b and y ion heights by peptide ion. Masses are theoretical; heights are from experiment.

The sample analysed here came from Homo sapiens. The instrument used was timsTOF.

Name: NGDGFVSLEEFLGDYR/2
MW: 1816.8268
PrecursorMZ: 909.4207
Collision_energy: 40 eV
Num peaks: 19
287.099 100 b3
338.182 53 y2
344.120 42 b4
491.188 76 b5
510.231 84 y4
590.257 67 b6
623.315 82 y5
770.383 47 y6
790.373 79 b8
899.426 51 y7
1028.468 42 y8
1048.458 44 b10
1141.552 48 y9
1195.527 46 b11
1228.584 65 y10
1308.611 37 b12
1327.653 28 y11
1480.659 38 b14
1531.743 28 y13

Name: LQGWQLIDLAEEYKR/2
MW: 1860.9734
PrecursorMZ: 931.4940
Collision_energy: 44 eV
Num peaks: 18
299.171 46 b3
466.277 20 y3
485.251 59 b4
595.320 61 y4
613.309 100 b5
724.362 38 y5
726.393 36 b6
795.400 59 y6
839.477 24 b7
908.484 26 y7
954.504 22 b8
1023.511 44 y8
1067.588 22 b9
1136.595 48 y9
1138.625 43 b10
1249.679 23 y10
1377.737 32 y11
1620.838 45 y13

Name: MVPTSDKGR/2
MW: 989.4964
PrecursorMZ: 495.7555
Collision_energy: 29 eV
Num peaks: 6
360.235 33 y3
475.262 26 y4
562.294 40 y5
663.342 34 y6
760.395 100 y7
859.463 15 y8

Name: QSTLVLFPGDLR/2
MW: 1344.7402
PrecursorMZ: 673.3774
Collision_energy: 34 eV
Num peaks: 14
288.203 33 y2
317.146 23 b3
403.230 29 y3
430.230 41 b4
529.298 69 b5
557.304 62 y5
642.382 20 b6
704.373 100 y6
789.451 31 b7
817.457 32 y7
916.525 41 y8
1029.609 21 y9
1058.552 32 b10
1130.657 10 y10

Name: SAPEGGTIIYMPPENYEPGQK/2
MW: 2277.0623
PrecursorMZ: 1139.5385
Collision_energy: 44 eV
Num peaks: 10
429.246 78 y4
442.193 74 b5
558.288 74 y5
600.262 56 b7
713.346 55 b8
826.430 51 b9
1061.490 83 y9
1120.534 50 b11
1158.543 100 y10
1565.730 33 y13

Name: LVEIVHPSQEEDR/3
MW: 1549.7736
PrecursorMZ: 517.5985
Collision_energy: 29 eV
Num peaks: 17
213.160 20 b2
290.146 60 y2
342.202 26 b3
419.188 40 y3
430.691 81 y7^2+
499.220 94 y8^2+
548.231 20 y4
548.755 99 y9^2+
554.355 68 b5
605.297 72 y10^2+
669.818 62 y11^2+
676.290 42 y5
719.352 92 y12^2+
763.322 76 y6
860.374 100 y7
997.433 61 y8
1096.502 48 y9

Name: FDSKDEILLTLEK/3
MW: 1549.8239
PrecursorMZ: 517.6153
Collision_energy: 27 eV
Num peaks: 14
302.189 96 y5^2+
389.239 34 y3
478.230 54 b4
490.287 64 y4
593.257 34 b5
603.371 62 y5
644.872 52 y11^2+
702.385 25 y12^2+
716.455 100 y6
722.299 59 b6
829.539 31 y7
835.383 34 b7
948.467 63 b8
958.582 25 y8

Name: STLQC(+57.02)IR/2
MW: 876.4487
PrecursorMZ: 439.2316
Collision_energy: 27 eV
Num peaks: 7
288.203 28 y2
430.230 14 b4
448.234 62 y3
576.292 100 y4
590.260 11 b5
689.376 90 y5
790.424 16 y6

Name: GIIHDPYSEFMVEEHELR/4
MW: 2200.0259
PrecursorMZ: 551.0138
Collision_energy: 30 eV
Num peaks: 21
406.698 64 y6^2+
417.246 59 y3
421.256 42 b4
442.219 35 b8^2+
456.233 36 y7^2+
521.753 100 y8^2+
536.283 31 b5
554.305 62 y4
595.287 83 y9^2+
633.336 30 b6
683.347 48 y5
695.329 21 b12^2+
703.324 46 y11^2+
796.399 54 b7
812.390 71 y6
883.431 42 b8
911.458 34 y7
957.422 26 b16^2+
1012.473 34 b9
1042.499 22 y8
1318.610 18 y10